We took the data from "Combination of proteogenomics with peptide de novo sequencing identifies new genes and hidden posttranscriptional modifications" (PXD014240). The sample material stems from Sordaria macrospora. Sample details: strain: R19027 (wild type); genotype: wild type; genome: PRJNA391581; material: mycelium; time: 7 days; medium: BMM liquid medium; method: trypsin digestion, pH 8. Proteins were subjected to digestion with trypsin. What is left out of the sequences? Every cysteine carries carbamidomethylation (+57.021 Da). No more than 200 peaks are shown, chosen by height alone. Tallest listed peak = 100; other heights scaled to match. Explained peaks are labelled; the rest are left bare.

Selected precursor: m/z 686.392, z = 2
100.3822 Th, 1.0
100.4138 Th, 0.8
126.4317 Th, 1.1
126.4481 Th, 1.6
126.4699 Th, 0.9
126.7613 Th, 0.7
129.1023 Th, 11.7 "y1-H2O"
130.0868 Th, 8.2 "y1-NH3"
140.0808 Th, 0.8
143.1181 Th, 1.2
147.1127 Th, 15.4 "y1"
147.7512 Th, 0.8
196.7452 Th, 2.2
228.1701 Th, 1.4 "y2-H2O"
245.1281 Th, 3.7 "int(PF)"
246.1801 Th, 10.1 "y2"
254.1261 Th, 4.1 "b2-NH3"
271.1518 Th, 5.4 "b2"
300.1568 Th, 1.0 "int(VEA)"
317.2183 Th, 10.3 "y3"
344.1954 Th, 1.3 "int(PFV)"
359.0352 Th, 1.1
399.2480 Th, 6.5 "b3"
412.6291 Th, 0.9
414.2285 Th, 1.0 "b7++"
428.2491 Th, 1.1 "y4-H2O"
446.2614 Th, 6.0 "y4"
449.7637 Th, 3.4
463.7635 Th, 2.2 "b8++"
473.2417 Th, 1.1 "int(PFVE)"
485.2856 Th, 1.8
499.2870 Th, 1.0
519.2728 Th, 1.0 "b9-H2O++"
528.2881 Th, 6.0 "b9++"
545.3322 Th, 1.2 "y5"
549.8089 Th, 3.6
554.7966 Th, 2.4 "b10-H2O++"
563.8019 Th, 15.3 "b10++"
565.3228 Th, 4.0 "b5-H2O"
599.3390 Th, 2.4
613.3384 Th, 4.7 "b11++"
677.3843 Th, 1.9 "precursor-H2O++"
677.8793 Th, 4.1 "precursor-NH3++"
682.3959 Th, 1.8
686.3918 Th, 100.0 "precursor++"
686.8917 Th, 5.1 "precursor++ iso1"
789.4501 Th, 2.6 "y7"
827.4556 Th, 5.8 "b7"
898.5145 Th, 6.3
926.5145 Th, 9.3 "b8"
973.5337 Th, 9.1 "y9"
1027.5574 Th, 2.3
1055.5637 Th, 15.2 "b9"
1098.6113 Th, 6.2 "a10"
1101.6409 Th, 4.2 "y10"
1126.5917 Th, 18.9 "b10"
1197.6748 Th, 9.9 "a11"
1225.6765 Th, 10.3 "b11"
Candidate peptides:
1) NRKPSPFVEAVK | confident
Mods: none; Formula: C62H102N18O17; Calculated monoisotopic mass: 1370.7670 Da; Cleavages seen: 8 of 11; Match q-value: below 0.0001